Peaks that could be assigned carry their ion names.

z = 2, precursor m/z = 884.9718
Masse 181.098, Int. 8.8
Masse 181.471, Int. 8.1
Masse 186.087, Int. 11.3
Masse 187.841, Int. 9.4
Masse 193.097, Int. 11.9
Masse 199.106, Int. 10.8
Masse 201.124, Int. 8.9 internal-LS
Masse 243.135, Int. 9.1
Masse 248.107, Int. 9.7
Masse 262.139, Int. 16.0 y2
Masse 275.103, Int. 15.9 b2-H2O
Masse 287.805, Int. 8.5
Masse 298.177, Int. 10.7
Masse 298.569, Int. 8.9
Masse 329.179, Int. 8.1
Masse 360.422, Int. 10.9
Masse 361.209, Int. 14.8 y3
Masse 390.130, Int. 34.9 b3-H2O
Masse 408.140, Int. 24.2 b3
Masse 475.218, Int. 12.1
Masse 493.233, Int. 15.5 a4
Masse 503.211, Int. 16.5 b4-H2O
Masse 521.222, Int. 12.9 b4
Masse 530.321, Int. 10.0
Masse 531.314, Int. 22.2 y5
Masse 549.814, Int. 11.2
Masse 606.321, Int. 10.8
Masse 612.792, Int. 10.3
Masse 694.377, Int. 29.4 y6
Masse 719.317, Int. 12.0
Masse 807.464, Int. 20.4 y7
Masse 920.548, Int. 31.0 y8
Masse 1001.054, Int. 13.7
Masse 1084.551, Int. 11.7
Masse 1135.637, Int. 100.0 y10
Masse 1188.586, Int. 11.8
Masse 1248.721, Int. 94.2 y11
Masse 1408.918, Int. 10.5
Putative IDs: {"EYDILSQILYGLVDK": "99%"}
Chemical formula: C82H129N17O26
Theoretical neutral mass: 1767.9295 Da
Precursor mass error: -0.2 ppm
From protein: Nucleoporin NUP192 (NUP192, P47054)
Organism: Saccharomyces cerevisiae
Observed mass: 1767.929 Da

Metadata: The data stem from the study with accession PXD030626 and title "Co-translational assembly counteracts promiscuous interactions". Sample species: Saccharomyces cerevisiae. Experimental condition: material: affinity pull-down eluate. The protease used was trypsin. MS instrument: Orbitrap Fusion Lumos. Fragments with a clear isotope pattern were recalculated as singly charged ions.